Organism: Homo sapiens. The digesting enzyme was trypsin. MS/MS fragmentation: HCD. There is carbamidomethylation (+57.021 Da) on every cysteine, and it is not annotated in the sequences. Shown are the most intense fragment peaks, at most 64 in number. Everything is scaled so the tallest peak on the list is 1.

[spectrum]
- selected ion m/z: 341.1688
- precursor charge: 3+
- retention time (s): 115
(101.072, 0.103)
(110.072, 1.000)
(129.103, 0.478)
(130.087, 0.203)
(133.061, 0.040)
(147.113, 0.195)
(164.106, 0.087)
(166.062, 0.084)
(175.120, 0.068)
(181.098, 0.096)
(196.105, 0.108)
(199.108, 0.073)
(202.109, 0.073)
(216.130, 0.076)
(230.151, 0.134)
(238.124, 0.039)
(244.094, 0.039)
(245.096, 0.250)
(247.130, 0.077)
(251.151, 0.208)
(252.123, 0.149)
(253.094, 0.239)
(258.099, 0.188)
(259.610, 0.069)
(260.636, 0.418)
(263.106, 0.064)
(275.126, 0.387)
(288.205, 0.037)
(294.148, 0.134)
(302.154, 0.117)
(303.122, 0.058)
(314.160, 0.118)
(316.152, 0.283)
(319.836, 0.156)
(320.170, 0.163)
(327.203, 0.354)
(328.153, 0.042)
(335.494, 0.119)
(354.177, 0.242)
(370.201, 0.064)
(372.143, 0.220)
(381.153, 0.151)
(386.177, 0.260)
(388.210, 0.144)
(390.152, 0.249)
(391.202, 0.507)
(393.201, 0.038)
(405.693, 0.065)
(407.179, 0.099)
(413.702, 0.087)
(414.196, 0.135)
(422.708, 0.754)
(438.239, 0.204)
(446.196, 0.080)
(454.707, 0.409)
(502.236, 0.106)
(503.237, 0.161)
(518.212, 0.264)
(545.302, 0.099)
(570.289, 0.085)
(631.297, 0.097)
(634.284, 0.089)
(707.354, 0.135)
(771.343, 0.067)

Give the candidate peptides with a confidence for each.
IHHDQPM[+15.9949]K (prob. 0.99)

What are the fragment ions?
147.113 = y1, 294.148 = y2, 391.202 = y3, 196.105 = y3^2+, 634.284 = y5, 771.343 = y6, 386.177 = y6^2+, 454.707 = y7^2+, 251.151 = b2, 388.210 = b3, 503.237 = b4, 252.123 = b4^2+, 631.297 = b5, 316.152 = b5^2+, 129.103 = y1-H2O, 130.087 = y1-NH3, 230.151 = y2-CH4SO, 327.203 = y3-CH4SO, 164.106 = y3-CH4SO^2+, 502.236 = y4-NH3, 570.289 = y5-CH4SO, 707.354 = y6-CH4SO, 354.177 = y6-CH4SO^2+, 422.708 = y7-CH4SO^2+, 446.196 = y7-NH3^2+, 370.201 = b3-H2O, 319.836 = parent-CH4SO^3+, 335.494 = parent-NH3^3+, 381.153 = int(HDQ), 390.152 = int(HHD), 518.212 = int(HHDQ), 101.072 = Q immonium, 110.072 = H immonium, 320.170 = parent-CH4SO^3+ 13C

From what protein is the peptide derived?
UDP-glucuronosyltransferase 2B15 (UGT2B15, P54855), residues 449 to 456.

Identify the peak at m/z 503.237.
The identity of the m/z 503.237 peak is b4: the first 4 residues (IHHD), charge 1+.

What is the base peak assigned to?
The signal at m/z 110.072 is annotated H immonium: the immonium ion of histidine.